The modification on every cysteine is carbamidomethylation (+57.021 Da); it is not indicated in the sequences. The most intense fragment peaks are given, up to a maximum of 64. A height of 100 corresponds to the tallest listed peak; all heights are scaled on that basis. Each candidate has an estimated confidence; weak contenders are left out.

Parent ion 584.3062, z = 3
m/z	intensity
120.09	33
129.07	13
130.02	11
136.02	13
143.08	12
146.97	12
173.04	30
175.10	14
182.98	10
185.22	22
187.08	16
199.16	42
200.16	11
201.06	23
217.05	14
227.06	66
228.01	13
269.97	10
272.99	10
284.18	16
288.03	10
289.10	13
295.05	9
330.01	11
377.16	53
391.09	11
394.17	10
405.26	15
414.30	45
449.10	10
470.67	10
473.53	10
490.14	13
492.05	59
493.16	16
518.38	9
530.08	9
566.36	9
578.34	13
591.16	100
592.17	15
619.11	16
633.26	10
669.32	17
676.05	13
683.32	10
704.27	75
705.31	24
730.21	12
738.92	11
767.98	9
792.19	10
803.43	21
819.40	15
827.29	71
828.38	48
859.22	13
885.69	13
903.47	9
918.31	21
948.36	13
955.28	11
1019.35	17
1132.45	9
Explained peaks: 175.10 [y1]; 377.16 [y3]; 492.05 [y4]; 591.16 [y5]; 704.27 [y6]; 803.43 [y7]; 918.31 [y8]; 1019.35 [y9]; 1132.45 [y10]; 201.06 [b2]; 449.10 [b4]; 619.11 [b6]; 948.36 [b9]; 288.03 [y2-18]; 289.10 [y2-17]; 182.98 [b2-18]; 330.01 [b3-18]; 173.04 [a2]; 578.34 [precursor-18^3]; 120.09 [imm. F]; 493.16 [y4 isotope]; 592.17 [y5 isotope]; 705.31 [y6 isotope]
Peptide candidates:
  AEFTGLLTDVLVDAMR - 0.99
Modifications: none | Molecular formula: C77H127N19O25S | Matched intensity: 46% | Backbone bonds with an ion: 11 of 15 | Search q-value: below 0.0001 | Precursor neutral mass: 1749.897 Da | Order taken from the database: A1-E2, F3-T4, G5-L6, A14-M15

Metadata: Organisms in this study: Drosophila melanogaster and Homo sapiens. Sample conditions: strain: S2. The protein sample was treated with trypsin for digestion. Note that the instrument was Orbitrap Fusion. Fragments were measured at unit resolution, so match them within 0.5 m/z.